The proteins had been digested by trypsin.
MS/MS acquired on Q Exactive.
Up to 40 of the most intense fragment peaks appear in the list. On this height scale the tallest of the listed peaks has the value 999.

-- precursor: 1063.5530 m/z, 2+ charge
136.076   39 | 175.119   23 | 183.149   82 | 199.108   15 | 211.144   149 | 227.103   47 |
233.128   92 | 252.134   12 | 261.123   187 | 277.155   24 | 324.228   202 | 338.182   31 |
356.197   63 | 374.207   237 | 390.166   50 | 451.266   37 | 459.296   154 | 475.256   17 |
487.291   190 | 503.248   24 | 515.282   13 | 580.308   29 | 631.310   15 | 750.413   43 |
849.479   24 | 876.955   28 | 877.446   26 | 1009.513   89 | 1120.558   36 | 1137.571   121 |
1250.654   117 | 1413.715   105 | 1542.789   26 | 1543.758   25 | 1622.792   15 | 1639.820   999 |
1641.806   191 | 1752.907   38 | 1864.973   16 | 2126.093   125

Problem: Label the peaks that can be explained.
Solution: 175.119 -> y1; 338.182 -> y2; 451.266 -> y3; 580.308 -> y4; 750.413 -> y5; 849.479 -> y6; 1009.513 -> y7; 1137.571 -> y8; 1250.654 -> y9; 1413.715 -> y10; 1639.820 -> y12; 1752.907 -> y13; 876.955 -> y13++; 261.123 -> b2; 374.207 -> b3; 487.291 -> b4; 1622.792 -> y12-NH3; 356.197 -> b3-H2O; 233.128 -> a2; 459.296 -> a4; 2126.093 -> precursor; 183.149 -> int. PI-CO; 199.108 -> int. PE-CO; 211.144 -> int. PI; 227.103 -> int. PE; 277.155 -> int. YL; 324.228 -> int. PIL; 390.166 -> int. PEY; 503.248 -> int. LPEY; 631.310 -> int. PEYLQ; 136.076 -> imm(Y)

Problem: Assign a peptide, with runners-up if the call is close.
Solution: YPILPEYLQC[Carbamidomethyl]VK[Acetyl]ELYR 0.90

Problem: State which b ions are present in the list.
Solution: b2, b3 and b4.

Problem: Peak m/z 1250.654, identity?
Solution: At m/z 1250.654 the ion is y9, which denotes the last 9 residues (LQCVKELYR), charge 1+.

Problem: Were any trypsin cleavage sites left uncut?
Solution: No missed cleavages.

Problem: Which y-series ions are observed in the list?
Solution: y1, y2, y3, y4, y5, y6, y7, y8, y9, y10, y12 and y13.